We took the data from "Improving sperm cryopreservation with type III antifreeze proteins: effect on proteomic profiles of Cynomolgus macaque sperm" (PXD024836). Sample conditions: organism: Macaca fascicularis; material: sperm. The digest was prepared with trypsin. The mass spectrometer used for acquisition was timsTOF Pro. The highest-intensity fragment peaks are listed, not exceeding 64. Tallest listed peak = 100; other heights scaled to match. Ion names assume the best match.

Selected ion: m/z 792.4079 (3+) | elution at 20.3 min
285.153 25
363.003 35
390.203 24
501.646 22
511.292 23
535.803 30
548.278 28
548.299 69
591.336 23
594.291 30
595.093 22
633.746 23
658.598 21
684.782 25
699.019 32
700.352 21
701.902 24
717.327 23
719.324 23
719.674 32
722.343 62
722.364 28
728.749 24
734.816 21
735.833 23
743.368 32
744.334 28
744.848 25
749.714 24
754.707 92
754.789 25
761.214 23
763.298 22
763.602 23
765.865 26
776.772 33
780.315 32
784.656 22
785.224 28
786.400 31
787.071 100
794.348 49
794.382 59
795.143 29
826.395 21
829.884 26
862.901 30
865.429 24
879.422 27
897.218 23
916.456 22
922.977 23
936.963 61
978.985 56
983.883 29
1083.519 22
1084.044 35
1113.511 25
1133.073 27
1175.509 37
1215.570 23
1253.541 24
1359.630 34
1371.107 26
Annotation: y19++ 978.985, y21+++ +AH 722.364, y22+++ +P 754.707, b14++ 722.343, b15++ +S 765.865, b16++ +Q 829.884, b17++ +V 879.422, b12-H2O++ 594.291, prec-H2O+++ 786.400
Possible peptides: {"IPAHQAADLSSNTHSQVLLTGSK": "low, 45%"}